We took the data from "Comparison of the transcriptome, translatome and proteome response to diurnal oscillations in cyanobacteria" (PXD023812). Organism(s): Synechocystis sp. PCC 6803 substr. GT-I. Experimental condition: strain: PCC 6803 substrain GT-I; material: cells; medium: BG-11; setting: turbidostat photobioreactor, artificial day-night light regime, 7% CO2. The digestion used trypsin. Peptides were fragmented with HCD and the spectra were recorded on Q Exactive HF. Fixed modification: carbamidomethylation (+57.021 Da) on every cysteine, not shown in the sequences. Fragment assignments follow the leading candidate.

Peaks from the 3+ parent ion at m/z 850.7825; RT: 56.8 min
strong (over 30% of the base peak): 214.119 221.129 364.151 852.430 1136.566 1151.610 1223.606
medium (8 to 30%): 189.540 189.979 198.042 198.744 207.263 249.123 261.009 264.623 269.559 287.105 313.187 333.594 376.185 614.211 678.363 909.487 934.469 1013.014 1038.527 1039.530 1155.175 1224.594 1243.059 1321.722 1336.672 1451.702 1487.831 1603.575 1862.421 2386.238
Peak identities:
ion	m/z
y8	909.487
y9 +E	1038.527
y10 +I	1151.610
y12 +GL	1321.722
y17^2	934.469
b2 +VN	214.119
b3 +V	313.187
Peptide candidates:
1. VNVLTGVMATDQGLIEGNAHELLR - 0.90
Mods: none; Calculated mass: 2549.3272 Da; Precursor error: -0.6 ppm; Matched intensity: 22%; Bonds covered: 7 of 23; Precursor neutral mass: 2549.326 Da; Residues the ladder does not order: V1-N2, L4-V7, M8-Q12, G13-L14, G17-R24